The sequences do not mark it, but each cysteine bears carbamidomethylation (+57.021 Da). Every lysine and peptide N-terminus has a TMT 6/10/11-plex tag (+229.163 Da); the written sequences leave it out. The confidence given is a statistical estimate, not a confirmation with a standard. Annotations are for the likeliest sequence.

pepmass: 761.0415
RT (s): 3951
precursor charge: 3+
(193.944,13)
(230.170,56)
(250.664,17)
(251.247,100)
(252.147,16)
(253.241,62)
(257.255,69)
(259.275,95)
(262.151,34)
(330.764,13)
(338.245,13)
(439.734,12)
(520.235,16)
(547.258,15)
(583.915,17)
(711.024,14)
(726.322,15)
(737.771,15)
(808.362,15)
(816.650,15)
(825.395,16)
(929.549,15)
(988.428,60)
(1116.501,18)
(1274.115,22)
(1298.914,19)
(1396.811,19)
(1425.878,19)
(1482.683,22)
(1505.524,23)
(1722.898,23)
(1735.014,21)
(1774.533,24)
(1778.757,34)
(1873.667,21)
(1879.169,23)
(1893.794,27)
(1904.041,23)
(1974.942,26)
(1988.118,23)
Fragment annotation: cleaved tag (230.17); y2 (262.15); y4 (520.24); b3 (547.26); b5 (808.36); y8 (988.43); y9 (1116.50)
Hits:
#1 DDSFNKQPQQDEESR, 90%
Chemical formula: C89[13C]8H151N25[15N]2O36
Calculated monoisotopic mass: 2280.1024 Da
Matched intensity: 19%
Backbone bonds with an ion: 6 of 14
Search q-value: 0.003
Protein match: OCIA domain-containing protein (MGAL_10B036504, A0A8B6FMU0)
Location: 166-180
Organism: Mytilus galloprovincialis
Order taken from the database: D1-S3, F4-N5, P8-D11, S14-R15

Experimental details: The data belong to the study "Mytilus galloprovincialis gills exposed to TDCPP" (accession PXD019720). Sample source (organism): Mytilus galloprovincialis. Experimental condition: run type: fraction series; material: gills; mixed conditions: control, solvent control (acetone) and TDCPP 10 µg/L at 7 and 28 days; extract: high pH reversed-phase peptide fraction; fraction: fraction 1. The peptides result from digestion with trypsin. The measurements were made on LTQ Orbitrap Elite.